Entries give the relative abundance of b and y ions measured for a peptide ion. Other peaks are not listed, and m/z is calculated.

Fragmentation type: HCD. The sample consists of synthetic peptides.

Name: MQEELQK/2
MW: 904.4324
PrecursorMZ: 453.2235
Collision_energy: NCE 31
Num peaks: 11
147.113 328 y1
260.106 288 b2
275.171 212 y2
387.703 41 y6^2
388.255 224 y3
389.149 36 b3
517.298 173 y4
518.192 35 b4
631.276 40 b5
646.341 999 y5
774.399 568 y6

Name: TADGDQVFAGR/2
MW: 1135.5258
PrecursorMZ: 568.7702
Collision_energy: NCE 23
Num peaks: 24
173.092 724 b2
175.119 32 y1
232.140 212 y2
288.119 274 b3
303.178 289 y3
339.190 11 y6^2
345.140 56 b4
396.704 10 y7^2
425.214 11 y8^2
450.246 762 y4
460.167 159 b5
482.728 310 y9^2
518.246 161 y10^2
549.314 372 y5
588.226 97 b6
677.373 267 y6
687.294 169 b7
792.400 122 y7
834.363 48 b8
849.421 333 y8
905.400 37 b9
962.421 5 b10
964.448 999 y9
1035.485 36 y10

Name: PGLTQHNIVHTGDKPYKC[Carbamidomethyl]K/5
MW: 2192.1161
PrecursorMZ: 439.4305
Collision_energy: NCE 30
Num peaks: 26
147.113 769 y1
155.081 462 b2
268.166 286 b3
307.143 652 y2
317.669 145 b6^2
348.181 655 y5^2
366.187 169 y9^3
366.533 195 b10^3
369.213 268 b4
374.690 999 b7^2
411.873 270 y10^3
412.228 598 y6^2
431.233 888 b8^2
435.238 412 y3
469.742 165 y7^2
480.767 279 b9^2
497.272 265 b5
498.253 407 y8^2
548.776 969 y9^2
566.291 700 y14^3
598.302 351 y4
617.306 614 y10^2
642.660 405 y16^3
695.354 657 y5
780.404 333 y13^2
848.933 173 y14^2

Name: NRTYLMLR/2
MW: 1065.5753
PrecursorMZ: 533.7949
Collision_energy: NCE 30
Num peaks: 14
175.119 999 y1
271.151 143 b2
288.203 83 y2
324.677 32 b5^2
372.199 22 b3
419.243 152 y3
476.773 38 y7^2
532.328 207 y4
535.262 123 b4
648.346 413 b5
695.391 282 y5
779.387 773 b6
796.439 737 y6
892.471 500 b7

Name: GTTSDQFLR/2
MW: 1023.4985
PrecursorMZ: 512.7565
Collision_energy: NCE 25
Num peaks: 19
159.076 264 b2
175.119 196 y1
260.124 12 b3
282.169 10 y4^2
288.203 136 y2
339.682 16 y5^2
347.156 15 b4
383.198 44 y6^2
433.722 603 y7^2
435.271 233 y3
462.183 23 b5
484.246 53 y8^2
563.330 307 y4
590.242 18 b6
678.357 608 y5
737.310 20 b7
765.389 999 y6
850.394 19 b8
866.437 868 y7

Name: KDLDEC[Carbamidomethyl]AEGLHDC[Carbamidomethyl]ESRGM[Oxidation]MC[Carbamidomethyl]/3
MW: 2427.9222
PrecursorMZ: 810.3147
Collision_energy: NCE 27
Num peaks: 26
179.048 974 y1
244.129 205 b2
310.089 230 y2
357.213 222 b3
472.240 285 b4
634.782 281 b11^2
649.723 752 y10^2
692.296 258 b12^2
734.775 367 y12^2
757.279 240 y6
832.351 115 b7
834.815 181 y14^2
836.833 163 b14^2
914.831 409 y15^2
961.393 124 b8
979.352 513 y16^2
1018.415 180 b9
1036.865 478 y17^2
1046.352 299 y8
1060.427 217 b18^2
1093.407 628 y18^2
1125.948 219 b19^2
1131.499 416 b10
1150.921 999 y19^2
1161.379 604 y9
1298.438 185 y10

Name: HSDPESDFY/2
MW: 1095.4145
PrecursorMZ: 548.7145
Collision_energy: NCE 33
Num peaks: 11
182.081 613 y1
225.098 136 b2
283.614 49 b5^2
327.130 16 b6^2
329.150 173 y2
340.125 474 b3
437.178 155 b4
566.221 220 b5
653.253 61 b6
768.279 999 b7
915.348 236 b8